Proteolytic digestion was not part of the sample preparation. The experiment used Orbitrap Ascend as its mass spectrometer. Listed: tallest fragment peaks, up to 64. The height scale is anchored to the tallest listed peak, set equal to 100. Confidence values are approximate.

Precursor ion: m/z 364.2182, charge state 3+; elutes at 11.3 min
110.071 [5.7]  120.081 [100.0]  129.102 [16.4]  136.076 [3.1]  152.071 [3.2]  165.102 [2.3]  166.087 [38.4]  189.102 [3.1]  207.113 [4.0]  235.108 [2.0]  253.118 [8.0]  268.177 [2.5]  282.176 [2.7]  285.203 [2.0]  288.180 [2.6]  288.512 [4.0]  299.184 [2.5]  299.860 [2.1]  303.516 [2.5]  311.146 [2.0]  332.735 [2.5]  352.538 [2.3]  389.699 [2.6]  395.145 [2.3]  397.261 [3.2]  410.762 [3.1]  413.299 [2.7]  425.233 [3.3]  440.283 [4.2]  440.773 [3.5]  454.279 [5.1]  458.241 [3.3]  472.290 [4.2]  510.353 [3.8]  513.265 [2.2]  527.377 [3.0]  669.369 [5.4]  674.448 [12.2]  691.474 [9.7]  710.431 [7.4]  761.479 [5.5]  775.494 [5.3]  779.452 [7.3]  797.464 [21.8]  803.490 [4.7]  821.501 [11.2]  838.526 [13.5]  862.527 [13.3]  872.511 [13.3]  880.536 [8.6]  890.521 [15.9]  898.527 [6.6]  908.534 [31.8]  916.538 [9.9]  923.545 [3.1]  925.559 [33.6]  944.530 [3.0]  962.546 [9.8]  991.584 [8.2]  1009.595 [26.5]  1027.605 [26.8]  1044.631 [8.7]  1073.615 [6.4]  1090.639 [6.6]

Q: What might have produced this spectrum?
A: KKRPKAESF [near certain]

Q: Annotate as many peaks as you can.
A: 120.081 imm(F), 129.102 b_2++, 166.087 y_1, 235.108 y_2-H2O, 253.118 y_2, 285.203 int(KR), 410.762 b_7-H2O++, 413.299 b_3, 454.279 b_8-H2O++, 510.353 b_4, 513.265 int(PKAES), 691.474 b_6-H2O, 821.501 b_7-NH3, 838.526 b_7, 908.534 b_8-NH3, 925.559 b_8, 944.530 y_8-H2O, 962.546 y_8, 1090.639 precursor

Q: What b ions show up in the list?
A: b2, b3, b4, b7 and b8.

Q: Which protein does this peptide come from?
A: Acylamino-acid-releasing enzyme (APEH, P13798), residues 168 to 176.